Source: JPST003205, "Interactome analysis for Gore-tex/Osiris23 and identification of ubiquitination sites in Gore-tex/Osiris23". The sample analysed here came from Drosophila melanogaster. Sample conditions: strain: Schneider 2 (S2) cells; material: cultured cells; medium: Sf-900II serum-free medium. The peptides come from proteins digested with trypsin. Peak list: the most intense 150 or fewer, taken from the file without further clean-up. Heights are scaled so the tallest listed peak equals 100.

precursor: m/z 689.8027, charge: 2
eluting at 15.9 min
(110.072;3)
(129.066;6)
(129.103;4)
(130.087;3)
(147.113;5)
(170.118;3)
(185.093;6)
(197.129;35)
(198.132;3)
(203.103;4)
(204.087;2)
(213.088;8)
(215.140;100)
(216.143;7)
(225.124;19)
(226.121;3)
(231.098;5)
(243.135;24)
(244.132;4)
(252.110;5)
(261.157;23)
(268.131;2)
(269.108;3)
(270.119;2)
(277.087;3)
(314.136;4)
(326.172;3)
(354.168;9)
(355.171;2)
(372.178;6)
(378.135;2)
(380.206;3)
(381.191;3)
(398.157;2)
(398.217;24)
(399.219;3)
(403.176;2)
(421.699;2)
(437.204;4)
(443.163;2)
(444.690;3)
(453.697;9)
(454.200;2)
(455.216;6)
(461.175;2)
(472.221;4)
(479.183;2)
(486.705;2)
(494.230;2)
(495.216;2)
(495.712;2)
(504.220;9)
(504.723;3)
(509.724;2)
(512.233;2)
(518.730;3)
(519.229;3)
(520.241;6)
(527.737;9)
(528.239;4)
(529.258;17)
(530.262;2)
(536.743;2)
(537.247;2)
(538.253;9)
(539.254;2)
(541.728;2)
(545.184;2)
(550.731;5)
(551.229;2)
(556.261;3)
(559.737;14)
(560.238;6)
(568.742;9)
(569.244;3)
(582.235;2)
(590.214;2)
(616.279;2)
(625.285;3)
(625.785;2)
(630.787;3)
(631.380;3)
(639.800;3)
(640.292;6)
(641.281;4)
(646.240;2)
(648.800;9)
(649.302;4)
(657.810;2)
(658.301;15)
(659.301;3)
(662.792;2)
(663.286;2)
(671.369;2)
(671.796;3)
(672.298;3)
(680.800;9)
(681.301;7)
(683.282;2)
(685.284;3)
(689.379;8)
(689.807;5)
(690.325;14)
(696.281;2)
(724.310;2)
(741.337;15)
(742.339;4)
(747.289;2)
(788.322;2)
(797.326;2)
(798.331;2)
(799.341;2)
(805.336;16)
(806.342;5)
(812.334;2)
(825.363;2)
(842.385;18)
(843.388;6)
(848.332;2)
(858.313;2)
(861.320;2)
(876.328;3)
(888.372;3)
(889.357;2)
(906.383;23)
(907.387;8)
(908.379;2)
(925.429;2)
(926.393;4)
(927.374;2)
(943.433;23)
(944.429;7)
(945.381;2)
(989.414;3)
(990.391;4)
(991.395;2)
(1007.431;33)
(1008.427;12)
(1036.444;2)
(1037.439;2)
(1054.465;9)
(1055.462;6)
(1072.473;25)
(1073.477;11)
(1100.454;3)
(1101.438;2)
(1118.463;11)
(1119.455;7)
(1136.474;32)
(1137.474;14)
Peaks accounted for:
- immonium H, 110.07
- y1-H2O+, 129.10
- y1-NH3+, 130.09
- y1+, 147.11
- internal TT-H2O, 185.09
- internal TT, 203.10
- internal ET-H2O, 213.09
- a2+, 215.14
- a2+ iso1, 216.14
- b2-H2O+, 225.12
- internal ET, 231.10
- b2+, 243.14
- y2-NH3+, 244.13
- internal HN, 252.11
- y2+, 261.16
- internal MH, 269.11
- internal M(ox)E, 277.09
- b3-H2O+, 354.17
- b3-H2O+ iso1, 355.17
- b3+, 372.18
- internal TM(ox)E, 378.14
- y3-H2O+, 380.21
- y3-NH3+, 381.19
- y3+, 398.22
- y3+ iso1, 399.22
- y6++, 403.18
- y7-CH4SO++, 421.70
- y7-H2O++, 444.69
- y7++, 453.70
- y7++ iso1, 454.20
- b4-H2O+, 455.22
- y8-CH4SO++, 472.22
- internal ETTM(ox), 479.18
- y8-H2O++, 495.22
- y8-NH3++, 495.71
- y8++, 504.22
- y8++ iso1, 504.72
- y4-NH3+, 512.23
- y4+, 529.26
- y4+ iso1, 530.26
- y9-CH4SO++, 536.74
- y9-CH4SO++ iso1, 537.25
- internal M(ox)EMH, 545.18
- b9-H2O++, 550.73
- b9-H2O++ iso1, 551.23
- b5-H2O+, 556.26
- b9++, 559.74
- b9++ iso1, 560.24
- y9++, 568.74
- y9++ iso1, 569.24
- y10-H2O++, 616.28
- y10++, 625.29
- y10++ iso1, 625.79
- y5-H2O+, 640.29
- precursor-CH4SO++, 657.81
- y5+, 658.30
- y5+ iso1, 659.30
- precursor-H2O++, 680.80
- precursor-H2O++ iso1, 681.30
- precursor++, 689.81
- y6-CH4SO+, 741.34
- y6-CH4SO+ iso1, 742.34
- y6+, 805.34
- y6+ iso1, 806.34
- y7-CH4SO+, 842.39
- y7-CH4SO+ iso1, 843.39
- y7-H2O+, 888.37
- y7-NH3+, 889.36
- y7+, 906.38
- y7+ iso1, 907.39
- y8-CH4SO+, 943.43
- y8-CH4SO+ iso1, 944.43
- y8-H2O+, 989.41
- y8+, 1007.43
- y8+ iso1, 1008.43
- y9-CH4SO+, 1072.47
- y9-CH4SO+ iso1, 1073.48
- b9+, 1118.46
- y9+, 1136.47
- y9+ iso1, 1137.47
Peptide candidates:
1. EIETTM(ox)EMHNK [near certain]
PTMs: oxidation on M6; Precursor error: +0.3 ppm; Bond coverage: 10 of 10; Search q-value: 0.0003; Neutral mass: 1377.591 Da